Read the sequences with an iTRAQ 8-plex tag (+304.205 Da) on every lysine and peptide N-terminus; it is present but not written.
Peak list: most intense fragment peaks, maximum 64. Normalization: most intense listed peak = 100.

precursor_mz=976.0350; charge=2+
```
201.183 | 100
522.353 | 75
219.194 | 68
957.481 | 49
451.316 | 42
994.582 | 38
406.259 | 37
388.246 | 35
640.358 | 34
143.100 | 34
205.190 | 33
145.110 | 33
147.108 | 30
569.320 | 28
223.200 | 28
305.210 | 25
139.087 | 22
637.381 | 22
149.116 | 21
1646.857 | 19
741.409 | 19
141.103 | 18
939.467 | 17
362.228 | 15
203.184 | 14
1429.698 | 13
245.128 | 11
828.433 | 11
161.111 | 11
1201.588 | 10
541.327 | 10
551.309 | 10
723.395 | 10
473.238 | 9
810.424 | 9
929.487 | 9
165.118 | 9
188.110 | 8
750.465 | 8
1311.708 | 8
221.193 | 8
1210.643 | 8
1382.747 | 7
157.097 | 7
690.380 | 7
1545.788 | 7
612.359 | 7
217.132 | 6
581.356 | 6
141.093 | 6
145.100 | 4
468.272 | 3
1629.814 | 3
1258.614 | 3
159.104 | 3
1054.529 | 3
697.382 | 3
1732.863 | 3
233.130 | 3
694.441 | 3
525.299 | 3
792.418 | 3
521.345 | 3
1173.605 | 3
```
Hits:
1) TYATSEPFIDAK 99%
Molecular formula: C75[13C]14H139N19[15N]2O27
Calculated mass: 1950.0560 Da
Backbone bonds with an ion: 11 of 11
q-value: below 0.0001
Organism: Acanthochromis polyacanthus
Residues whose order the peaks leave open: none
Peak assignments: [(451.316, "y(1)+"), (522.353, "y(2)+"), (637.381, "y(3)+"), (750.465, "y(4)+"), (994.582, "y(6)+"), (1210.643, "y(8)+"), (1311.708, "y(9)+"), (1382.747, "y(10)+"), (1545.788, "y(11)+"), (406.259, "b(1)+"), (569.320, "b(2)+"), (640.358, "b(3)+"), (741.409, "b(4)+"), (828.433, "b(5)+"), (957.481, "b(6)+"), (1054.529, "b(7)+"), (1201.588, "b(8)+"), (1429.698, "b(10)+"), (551.309, "b(2)-H2O+"), (723.395, "b(4)-H2O+"), (810.424, "b(5)-H2O+"), (939.467, "b(6)-H2O+"), (541.327, "a(2)+"), (612.359, "a(3)+"), (929.487, "a(6)+"), (1173.605, "a(8)+"), (217.132, "int(PF-CO)"), (245.128, "int(PF)"), (473.238, "int(PFID)"), (305.210, "tag ion")]

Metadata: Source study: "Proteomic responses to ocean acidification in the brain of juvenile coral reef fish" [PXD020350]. Sample from Acanthochromis polyacanthus. Sample details: material: whole brain; time: juvenile, 5 weeks old; extract: protein, tryptic peptides, SCX fractionated; mixed channels: control and elevated CO2 (short-term, long-term, inter-generational) for sensitive and tolerant parental phenotypes. Proteins were cut into peptides with trypsin. Mass spectrometer used: Q Exactive HF.